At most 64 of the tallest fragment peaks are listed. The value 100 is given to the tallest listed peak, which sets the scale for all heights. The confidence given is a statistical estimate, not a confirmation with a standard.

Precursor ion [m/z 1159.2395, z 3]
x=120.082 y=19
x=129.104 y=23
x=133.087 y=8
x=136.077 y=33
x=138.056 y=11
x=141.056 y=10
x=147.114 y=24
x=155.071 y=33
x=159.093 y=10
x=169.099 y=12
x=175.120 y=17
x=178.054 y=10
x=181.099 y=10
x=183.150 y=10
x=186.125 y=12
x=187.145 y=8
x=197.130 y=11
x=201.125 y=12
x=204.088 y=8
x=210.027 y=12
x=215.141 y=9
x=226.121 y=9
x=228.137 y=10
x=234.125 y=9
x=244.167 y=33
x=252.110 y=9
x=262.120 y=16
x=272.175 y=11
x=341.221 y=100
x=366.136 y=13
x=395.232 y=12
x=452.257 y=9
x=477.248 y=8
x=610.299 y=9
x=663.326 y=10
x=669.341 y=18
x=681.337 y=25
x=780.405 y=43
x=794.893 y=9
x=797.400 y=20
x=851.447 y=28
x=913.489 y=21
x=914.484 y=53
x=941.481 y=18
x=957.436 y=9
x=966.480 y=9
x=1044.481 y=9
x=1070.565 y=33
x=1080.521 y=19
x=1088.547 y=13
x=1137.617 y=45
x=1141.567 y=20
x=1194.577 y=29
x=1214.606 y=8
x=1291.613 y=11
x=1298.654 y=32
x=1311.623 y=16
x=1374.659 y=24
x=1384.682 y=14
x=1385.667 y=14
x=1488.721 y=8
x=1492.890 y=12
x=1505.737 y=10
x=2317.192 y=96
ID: NHTGSLAVAN[Deamidated]NNPTITVADSLSC[Carbamidomethyl]PVMQNVQPPK, 80%; NHTGSLAVANN[Deamidated]NPTITVADSLSC[Carbamidomethyl]PVMQNVQPPK, 15%
The site of the modification is ambiguous.
Species: Homo sapiens
Peak assignments (best match): 147.114 [y1] | 244.167 [y2] | 341.221 [y3] | 1137.617 [y10] | 1384.682 [y12] | 252.110 [b2] | 610.299 [b6] | 681.337 [b7] | 780.405 [b8] | 851.447 [b9] | 966.480 [b10] | 1080.521 [b11] | 1291.613 [b13] | 1505.737 [b15] | 129.104 [y1-H2O] | 452.257 [y4-NH3] | 663.326 [b7-H2O] | 1374.659 [b14-H2O] | 1488.721 [b15-NH3] | 794.893 [b16-H2O++] | 669.341 [int(PVMQNV)]

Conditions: Organism(s): Homo sapiens. Recorded for this sample: strain: Jurkat clone E6-1; material: cells; medium: RPMI-1640 with 10% FBS. Cleavage enzyme: trypsin. Instrument used: Q Exactive. Fragments with a clear isotope pattern were recalculated as singly charged ions.